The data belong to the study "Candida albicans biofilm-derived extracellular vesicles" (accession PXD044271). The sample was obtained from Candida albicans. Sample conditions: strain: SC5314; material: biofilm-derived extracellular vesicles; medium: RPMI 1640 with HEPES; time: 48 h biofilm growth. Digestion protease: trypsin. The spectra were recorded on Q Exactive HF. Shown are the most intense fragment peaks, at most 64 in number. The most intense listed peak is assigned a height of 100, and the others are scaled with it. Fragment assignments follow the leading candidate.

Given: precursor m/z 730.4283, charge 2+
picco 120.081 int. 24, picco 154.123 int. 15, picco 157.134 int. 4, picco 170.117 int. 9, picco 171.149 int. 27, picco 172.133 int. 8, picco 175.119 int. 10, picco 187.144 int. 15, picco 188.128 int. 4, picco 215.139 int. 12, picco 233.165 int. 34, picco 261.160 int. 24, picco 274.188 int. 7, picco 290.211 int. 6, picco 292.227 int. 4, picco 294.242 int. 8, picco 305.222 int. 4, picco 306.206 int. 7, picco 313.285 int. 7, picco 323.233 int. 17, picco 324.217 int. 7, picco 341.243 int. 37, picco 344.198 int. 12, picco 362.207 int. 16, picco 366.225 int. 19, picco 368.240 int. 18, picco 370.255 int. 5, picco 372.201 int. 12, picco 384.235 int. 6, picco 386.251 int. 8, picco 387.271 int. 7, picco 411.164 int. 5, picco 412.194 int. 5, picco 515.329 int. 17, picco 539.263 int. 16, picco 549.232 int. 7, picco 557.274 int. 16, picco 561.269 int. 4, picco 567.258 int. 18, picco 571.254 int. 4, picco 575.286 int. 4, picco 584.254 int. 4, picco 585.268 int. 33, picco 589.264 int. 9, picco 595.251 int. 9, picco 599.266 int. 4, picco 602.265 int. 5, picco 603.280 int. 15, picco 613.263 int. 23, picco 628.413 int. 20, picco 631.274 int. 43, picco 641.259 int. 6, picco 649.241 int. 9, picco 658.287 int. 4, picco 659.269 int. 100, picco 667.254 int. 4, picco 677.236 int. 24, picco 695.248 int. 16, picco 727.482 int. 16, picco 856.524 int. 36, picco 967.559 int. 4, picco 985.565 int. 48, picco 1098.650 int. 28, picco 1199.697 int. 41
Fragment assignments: 175.119 -> y1 +R | 274.188 -> y2 +V | 387.271 -> y3 +L | 515.329 -> y4 +Q | 628.413 -> y5 +I | 727.482 -> y6 +V | 856.524 -> y7 +E | 985.565 -> y8 +E | 1098.650 -> y9 +L | 1199.697 -> y10 +T | 261.160 -> b2 +FL | 362.207 -> b3 +T | 967.559 -> y8-H2O | 344.198 -> b3-H2O | 233.165 -> a2 | 120.081 -> immonium F
Best hit: FLTLEEVIQLVR
Posterior probability: 99%
PTMs: none; Molecular formula: C68H114N16O19; Calculated mass: 1458.8446 Da; Error: -1.8 ppm; Share of listed intensity explained: 35%; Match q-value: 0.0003; From protein: Proteasome subunit beta (PRE7, A0A1D8PLK1); Organism: Candida albicans